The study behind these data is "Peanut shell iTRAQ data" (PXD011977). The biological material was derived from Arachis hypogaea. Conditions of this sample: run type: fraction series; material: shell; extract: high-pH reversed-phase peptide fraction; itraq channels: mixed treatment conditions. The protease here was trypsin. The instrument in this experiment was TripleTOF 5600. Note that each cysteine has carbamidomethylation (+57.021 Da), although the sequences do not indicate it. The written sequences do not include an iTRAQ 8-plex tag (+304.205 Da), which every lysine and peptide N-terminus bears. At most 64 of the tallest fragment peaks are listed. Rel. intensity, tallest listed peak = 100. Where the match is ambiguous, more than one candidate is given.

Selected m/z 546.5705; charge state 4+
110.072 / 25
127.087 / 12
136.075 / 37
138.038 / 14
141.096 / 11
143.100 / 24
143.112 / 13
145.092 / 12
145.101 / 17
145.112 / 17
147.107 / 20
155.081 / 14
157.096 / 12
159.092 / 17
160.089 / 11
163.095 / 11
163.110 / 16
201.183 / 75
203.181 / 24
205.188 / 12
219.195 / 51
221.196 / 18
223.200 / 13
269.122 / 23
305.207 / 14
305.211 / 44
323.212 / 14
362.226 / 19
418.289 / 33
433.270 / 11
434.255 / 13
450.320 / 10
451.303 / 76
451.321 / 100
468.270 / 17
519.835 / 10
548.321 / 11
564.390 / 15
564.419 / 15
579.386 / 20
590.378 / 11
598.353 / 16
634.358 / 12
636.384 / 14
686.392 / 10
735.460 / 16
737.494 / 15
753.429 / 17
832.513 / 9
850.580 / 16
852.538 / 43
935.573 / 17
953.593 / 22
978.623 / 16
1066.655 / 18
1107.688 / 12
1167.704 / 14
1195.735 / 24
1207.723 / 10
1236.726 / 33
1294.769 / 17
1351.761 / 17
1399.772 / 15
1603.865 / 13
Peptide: KDTIEVGPGNLK
ID confidence: firm, 99%
PTMs: only the fixed ones
Monoisotopic mass: 2182.3089 Da
Error: -25.6 ppm
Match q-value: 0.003
Neutral mass: 2182.253 Da
Termini: one end was not made by the enzyme
Stretches of unproven order: none
Ions assigned:
451.321  y1+
305.211  intact tag
852.538  b2+
1195.735  b5+
269.122  int. PGN
953.593  b3+
1066.655  b4+
1294.769  b6+
468.270  b3-H2O++
753.429  b9++
935.573  b3-H2O+
1351.761  b7+
598.353  b5++
735.460  y4+
564.390  y2+
737.494  b1+
1167.704  a5+
832.513  y5+